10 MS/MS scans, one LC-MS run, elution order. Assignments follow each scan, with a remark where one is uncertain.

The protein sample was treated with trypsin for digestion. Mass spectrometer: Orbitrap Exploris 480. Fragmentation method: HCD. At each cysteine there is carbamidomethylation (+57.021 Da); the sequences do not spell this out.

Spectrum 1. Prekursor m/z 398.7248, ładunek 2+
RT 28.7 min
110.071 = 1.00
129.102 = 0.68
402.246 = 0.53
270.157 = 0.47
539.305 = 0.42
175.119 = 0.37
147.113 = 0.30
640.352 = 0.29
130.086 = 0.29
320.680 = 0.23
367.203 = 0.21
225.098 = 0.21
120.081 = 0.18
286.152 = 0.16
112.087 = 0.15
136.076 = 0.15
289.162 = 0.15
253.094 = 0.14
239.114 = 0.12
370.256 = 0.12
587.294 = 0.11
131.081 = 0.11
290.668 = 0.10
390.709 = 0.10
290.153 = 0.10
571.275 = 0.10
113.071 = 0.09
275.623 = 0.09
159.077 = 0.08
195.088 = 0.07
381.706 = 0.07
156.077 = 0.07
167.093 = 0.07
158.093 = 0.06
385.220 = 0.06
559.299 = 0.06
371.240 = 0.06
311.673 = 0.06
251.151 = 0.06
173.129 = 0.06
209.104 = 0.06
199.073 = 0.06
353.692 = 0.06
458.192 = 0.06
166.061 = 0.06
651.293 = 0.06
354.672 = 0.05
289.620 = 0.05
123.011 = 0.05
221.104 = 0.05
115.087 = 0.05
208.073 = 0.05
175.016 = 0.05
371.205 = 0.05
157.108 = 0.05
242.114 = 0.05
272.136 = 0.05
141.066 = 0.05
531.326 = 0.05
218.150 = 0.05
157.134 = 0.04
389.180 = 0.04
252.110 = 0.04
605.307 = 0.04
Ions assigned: no ion series assigned
Suggested sequence: no peptide assigned
Precursor neutral mass: 795.435 Da

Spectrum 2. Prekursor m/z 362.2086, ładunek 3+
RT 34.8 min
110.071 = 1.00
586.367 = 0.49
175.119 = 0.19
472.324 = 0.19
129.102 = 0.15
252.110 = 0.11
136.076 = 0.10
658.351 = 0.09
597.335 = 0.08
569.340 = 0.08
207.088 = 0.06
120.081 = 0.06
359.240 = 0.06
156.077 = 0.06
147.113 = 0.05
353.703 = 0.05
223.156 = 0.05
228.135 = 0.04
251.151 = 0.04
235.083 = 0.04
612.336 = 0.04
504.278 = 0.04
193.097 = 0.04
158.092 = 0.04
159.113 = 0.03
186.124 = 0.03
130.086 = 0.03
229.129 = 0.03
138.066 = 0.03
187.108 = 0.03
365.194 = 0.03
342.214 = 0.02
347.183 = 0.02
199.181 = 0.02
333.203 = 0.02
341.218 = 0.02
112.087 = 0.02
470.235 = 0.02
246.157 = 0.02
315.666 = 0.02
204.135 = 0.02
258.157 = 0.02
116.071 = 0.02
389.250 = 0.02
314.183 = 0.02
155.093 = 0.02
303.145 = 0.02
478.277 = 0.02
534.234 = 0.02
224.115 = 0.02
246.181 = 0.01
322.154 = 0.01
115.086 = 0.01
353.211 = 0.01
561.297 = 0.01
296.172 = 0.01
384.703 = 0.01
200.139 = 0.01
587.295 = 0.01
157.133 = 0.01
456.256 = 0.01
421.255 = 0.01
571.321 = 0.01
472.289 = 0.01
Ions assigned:
175.119	y1 +R
389.250	y3 +TI
504.278	y4 +D
561.297	y5 +G
658.351	y6 +P
158.092	y1-NH3
186.124	y3-H2O²⁺
384.703	y7-H2O²⁺
112.087	immonium R-NH3
Suggested sequence: IGKQPGDTIR (85%); something else (15%)
PTMs: none
Theoretical neutral mass: 1083.6037 Da
Intensity explained: 12%
Bond coverage: 5 of 9
Precursor neutral mass: 1083.604 Da
Residues the ladder does not order: I1-Q4, T8-I9

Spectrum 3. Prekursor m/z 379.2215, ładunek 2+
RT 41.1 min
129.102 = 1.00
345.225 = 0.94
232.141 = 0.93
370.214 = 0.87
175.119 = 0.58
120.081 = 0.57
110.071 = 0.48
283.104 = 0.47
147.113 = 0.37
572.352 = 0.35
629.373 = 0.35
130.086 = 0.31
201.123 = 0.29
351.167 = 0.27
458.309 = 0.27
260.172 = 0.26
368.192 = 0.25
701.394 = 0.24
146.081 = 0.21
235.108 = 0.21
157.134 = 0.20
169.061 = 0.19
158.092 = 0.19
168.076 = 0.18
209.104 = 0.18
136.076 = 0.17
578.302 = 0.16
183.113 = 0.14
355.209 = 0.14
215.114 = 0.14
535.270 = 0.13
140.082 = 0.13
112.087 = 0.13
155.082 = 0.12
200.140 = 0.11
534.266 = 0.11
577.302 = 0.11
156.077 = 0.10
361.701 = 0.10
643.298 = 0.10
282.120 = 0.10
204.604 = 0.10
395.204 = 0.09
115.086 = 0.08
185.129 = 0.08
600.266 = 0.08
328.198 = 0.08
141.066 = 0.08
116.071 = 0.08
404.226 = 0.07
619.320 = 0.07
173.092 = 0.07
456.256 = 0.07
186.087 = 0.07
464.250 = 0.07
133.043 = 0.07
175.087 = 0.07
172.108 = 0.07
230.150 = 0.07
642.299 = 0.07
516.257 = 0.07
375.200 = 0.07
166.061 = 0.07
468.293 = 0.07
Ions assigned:
175.119	y1 +R
232.141	y2 +G
345.225	y3 +L
458.309	y4 +I
572.352	y5 +N
629.373	y6 +G
186.087	b2 +QG
215.114	y2-NH3
328.198	y3-NH3
168.076	b2-H2O
169.061	b2-NH3
282.120	b3-H2O
283.104	b3-NH3
395.204	b4-H2O
158.092	a2
370.214	precursor-H2O²⁺
112.087	immonium R-NH3
Suggested sequence: QGNILGR (90%)
PTMs: none
Theoretical neutral mass: 756.4242 Da
Intensity explained: 43%
Bond coverage: 6 of 6
Precursor neutral mass: 756.428 Da
Residues the ladder does not order: none

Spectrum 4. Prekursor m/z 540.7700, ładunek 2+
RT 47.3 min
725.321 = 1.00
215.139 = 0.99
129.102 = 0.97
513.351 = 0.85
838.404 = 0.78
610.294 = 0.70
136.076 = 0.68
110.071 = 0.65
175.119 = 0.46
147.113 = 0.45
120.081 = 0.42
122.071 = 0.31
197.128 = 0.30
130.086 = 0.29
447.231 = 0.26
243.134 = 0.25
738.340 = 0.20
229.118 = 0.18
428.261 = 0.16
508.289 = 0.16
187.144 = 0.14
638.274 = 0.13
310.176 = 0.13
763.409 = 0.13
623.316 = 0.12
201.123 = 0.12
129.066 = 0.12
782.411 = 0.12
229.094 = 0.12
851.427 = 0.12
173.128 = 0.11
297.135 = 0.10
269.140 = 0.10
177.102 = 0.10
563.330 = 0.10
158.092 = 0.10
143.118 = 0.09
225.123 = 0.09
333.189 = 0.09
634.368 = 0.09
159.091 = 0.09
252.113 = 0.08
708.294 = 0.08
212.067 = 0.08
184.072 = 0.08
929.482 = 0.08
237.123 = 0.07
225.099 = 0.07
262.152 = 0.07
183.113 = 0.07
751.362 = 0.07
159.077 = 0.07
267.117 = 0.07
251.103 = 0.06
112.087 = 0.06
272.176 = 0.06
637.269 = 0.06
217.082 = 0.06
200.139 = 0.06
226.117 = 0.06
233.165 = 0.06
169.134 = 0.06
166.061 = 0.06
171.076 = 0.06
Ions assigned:
175.119	y1 +R
262.152	y2 +S
333.189	y3 +A
447.231	y4 +N
610.294	y5 +Y
725.321	y6 +D
838.404	y7 +I
243.134	b2 +EI
158.092	y1-NH3
297.135	y5-NH3²⁺
708.294	y6-NH3
225.123	b2-H2O
215.139	a2
159.077	int(AS)
201.123	int(ID-CO)
229.118	int(ID)
112.087	immonium R-NH3
136.076	immonium Y
Suggested sequence: EIIDYNASR (99%)
PTMs: none
Theoretical neutral mass: 1079.5247 Da
Intensity explained: 44%
Bond coverage: 7 of 8
Precursor neutral mass: 1079.525 Da
Residues the ladder does not order: E1-I2

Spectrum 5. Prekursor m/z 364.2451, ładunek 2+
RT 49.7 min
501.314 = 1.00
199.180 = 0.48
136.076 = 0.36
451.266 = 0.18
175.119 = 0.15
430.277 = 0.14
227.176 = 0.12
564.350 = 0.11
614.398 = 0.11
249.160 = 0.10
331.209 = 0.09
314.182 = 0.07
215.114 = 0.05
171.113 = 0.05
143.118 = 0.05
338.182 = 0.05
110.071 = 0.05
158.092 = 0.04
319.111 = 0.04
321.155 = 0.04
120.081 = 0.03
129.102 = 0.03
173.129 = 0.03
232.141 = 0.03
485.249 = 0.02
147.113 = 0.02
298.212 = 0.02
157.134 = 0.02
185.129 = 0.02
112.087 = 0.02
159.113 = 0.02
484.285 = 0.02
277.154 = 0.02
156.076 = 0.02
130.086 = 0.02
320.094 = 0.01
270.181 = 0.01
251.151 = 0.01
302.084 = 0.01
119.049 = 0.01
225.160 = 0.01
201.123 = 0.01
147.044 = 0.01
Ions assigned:
175.119	y1 +R
232.141	y2 +G
331.209	y3 +V
430.277	y4 +V
501.314	y5 +A
614.398	y6 +I
227.176	b2 +LI
298.212	b3 +A
158.092	y1-NH3
215.114	y2-NH3
314.182	y3-NH3
484.285	y5-NH3
199.180	a2
143.118	int(AV-CO)
157.134	int(IA-CO)
171.113	int(AV)
185.129	int(IA)
270.181	int(AVV)
112.087	immonium R-NH3
Suggested sequence: LIAVVGR (98%)
PTMs: none
Theoretical neutral mass: 726.4752 Da
Intensity explained: 67%
Bond coverage: 6 of 6
Precursor neutral mass: 726.476 Da
Residues the ladder does not order: none

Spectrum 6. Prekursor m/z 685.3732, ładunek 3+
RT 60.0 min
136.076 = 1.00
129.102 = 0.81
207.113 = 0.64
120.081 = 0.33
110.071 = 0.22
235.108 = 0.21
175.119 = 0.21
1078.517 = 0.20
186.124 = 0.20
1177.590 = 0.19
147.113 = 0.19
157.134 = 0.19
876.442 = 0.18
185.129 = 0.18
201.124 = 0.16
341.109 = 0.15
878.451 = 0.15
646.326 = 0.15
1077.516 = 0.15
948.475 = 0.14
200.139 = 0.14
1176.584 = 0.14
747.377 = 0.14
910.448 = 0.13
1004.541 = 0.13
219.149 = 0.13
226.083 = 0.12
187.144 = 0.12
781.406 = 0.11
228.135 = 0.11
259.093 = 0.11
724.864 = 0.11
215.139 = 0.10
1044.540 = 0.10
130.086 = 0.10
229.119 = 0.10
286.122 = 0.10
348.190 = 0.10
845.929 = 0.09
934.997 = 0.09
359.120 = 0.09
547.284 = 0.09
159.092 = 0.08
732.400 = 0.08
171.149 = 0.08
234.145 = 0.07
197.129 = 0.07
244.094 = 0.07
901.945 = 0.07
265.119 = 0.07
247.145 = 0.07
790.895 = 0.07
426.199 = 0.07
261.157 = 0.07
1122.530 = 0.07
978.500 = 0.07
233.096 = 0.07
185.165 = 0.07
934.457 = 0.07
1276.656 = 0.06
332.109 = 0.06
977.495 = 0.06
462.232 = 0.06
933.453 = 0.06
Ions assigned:
147.113	y1 +K
261.157	y2 +N
462.232	y4 +SN
878.451	y15²⁺
934.997	y16²⁺ +I
186.124	b2 +GK
129.102	y1-H2O
130.086	y1-NH3
120.081	immonium F
136.076	immonium Y
Suggested sequence: GKIDTINRLFGYTISNNK (85%); something else (15%)
PTMs: none
Theoretical neutral mass: 2053.0956 Da
Intensity explained: 31%
Bond coverage: 5 of 17
Precursor neutral mass: 2053.098 Da
Residues the ladder does not order: G1-K2, D4-I14, S15-N16

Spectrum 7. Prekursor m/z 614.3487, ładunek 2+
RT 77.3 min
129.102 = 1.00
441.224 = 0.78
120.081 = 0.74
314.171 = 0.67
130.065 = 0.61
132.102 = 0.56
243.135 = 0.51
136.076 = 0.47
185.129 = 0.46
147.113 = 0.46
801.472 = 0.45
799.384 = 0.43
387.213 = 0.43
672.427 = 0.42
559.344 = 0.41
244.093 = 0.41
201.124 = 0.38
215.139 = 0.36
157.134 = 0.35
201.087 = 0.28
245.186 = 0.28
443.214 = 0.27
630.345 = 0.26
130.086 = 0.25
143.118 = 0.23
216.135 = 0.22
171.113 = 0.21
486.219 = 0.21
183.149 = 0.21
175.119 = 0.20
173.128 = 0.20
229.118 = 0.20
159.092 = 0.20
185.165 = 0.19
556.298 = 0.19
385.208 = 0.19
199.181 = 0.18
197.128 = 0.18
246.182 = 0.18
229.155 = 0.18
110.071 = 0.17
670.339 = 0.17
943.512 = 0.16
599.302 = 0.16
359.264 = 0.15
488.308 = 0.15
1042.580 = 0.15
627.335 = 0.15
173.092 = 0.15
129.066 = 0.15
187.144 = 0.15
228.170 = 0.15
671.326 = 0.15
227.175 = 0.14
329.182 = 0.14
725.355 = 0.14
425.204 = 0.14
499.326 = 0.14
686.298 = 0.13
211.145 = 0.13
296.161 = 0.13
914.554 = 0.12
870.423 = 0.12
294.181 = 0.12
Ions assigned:
132.102	y1 +I
245.186	y2 +I
129.066	b2 +GA
244.093	b3 +D
486.219	b5 +IE
599.302	b6 +I
799.384	b8 +EA
227.175	y2-H2O
Suggested sequence: GADIEIEAIAII (75%); something else (25%)
Precursor neutral mass: 1226.683 Da

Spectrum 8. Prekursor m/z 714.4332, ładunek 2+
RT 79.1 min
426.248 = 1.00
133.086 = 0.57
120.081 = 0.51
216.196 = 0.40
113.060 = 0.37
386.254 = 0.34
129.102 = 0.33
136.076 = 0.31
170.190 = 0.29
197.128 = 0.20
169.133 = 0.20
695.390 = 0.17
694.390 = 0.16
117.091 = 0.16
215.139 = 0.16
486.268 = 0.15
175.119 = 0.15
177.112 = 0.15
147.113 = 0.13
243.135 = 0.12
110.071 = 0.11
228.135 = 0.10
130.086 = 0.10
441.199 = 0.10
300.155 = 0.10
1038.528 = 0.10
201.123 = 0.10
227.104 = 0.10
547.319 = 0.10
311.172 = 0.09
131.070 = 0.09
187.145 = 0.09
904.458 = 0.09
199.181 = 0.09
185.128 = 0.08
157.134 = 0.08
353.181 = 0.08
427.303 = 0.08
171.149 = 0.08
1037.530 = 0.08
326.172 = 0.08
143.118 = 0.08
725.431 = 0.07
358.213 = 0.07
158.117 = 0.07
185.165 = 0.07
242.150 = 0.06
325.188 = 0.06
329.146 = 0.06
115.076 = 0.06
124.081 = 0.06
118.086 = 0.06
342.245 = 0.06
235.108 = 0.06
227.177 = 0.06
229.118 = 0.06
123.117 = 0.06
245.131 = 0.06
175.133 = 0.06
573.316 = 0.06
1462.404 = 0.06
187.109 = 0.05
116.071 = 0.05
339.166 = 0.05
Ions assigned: no ion series assigned
Suggested sequence: no confident match
Precursor neutral mass: 1426.852 Da

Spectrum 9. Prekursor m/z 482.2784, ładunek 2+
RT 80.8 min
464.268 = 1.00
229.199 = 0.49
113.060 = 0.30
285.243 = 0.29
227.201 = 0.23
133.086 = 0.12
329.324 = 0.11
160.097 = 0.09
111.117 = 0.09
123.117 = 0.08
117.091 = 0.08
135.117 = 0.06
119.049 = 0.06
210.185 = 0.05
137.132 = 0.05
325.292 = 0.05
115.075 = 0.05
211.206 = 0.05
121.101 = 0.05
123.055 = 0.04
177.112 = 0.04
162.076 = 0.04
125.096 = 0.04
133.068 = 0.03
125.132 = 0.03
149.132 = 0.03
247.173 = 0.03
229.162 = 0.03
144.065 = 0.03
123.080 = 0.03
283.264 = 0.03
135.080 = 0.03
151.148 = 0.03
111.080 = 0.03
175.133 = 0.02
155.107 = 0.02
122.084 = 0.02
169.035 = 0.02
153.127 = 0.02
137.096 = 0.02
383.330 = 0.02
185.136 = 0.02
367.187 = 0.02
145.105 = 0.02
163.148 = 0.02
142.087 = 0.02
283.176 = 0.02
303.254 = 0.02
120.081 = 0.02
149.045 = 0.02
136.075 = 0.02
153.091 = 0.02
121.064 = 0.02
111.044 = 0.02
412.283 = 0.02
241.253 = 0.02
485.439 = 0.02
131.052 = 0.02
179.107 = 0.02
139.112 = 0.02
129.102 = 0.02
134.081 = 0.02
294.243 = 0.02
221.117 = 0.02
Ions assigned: no ion series assigned
Suggested sequence: none found
Precursor neutral mass: 962.542 Da

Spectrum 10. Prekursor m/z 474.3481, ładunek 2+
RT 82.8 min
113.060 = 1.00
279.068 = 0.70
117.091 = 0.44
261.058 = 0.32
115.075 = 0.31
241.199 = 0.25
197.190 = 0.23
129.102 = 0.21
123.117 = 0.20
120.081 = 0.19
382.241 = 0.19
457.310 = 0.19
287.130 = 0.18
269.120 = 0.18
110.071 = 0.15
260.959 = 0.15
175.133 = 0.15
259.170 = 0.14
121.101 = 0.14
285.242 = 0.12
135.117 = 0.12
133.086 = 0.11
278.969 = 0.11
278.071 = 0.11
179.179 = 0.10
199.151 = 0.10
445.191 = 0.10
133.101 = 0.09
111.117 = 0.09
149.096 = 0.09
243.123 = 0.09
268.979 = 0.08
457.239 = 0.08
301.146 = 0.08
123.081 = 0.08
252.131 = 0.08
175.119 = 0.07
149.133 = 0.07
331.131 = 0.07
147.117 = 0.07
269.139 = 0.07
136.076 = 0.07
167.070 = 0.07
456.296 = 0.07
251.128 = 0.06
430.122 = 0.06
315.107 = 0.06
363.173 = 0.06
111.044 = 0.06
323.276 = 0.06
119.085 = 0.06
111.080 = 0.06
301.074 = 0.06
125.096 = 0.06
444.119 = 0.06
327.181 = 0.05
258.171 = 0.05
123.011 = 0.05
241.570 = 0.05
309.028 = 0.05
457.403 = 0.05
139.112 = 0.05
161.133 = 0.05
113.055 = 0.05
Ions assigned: no ion series assigned
Suggested sequence: no peptide assigned
Precursor neutral mass: 946.682 Da